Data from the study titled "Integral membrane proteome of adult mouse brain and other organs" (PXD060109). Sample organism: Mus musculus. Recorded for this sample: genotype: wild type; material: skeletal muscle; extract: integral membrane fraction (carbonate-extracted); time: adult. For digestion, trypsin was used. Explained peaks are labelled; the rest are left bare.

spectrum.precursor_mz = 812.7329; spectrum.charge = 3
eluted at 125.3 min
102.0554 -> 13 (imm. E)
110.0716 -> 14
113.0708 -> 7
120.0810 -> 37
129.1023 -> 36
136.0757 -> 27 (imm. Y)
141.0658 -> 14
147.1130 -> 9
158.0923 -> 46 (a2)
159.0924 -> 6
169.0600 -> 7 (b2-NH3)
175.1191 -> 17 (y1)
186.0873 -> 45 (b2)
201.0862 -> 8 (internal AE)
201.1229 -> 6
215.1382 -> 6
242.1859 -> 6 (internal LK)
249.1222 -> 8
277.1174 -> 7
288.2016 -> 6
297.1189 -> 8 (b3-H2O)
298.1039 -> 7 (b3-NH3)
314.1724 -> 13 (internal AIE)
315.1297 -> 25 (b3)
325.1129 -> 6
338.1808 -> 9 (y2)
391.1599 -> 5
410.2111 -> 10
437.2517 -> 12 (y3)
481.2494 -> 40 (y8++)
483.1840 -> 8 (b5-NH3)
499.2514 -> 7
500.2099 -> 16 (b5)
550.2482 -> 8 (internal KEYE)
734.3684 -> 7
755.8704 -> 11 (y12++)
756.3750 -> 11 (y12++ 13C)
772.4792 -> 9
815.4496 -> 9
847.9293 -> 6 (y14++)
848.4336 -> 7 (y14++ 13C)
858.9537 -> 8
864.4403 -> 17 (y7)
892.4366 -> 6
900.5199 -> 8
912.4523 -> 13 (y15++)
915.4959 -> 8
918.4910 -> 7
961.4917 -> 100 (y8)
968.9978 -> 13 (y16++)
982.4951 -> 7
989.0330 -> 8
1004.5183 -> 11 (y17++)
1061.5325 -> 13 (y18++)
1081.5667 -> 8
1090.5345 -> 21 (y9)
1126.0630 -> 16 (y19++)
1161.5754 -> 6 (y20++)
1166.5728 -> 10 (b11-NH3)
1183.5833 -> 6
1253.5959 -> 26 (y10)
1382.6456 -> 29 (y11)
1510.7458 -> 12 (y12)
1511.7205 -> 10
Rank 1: NAENAIEALKEYEPE(-h2o)MGKVYR (0.85)
Share of listed intensity explained: 69%; Bond coverage: 16 of 20; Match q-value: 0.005; Observed mass: 2435.177 Da; Residues whose order the peaks leave open: A8-L9, E15-K18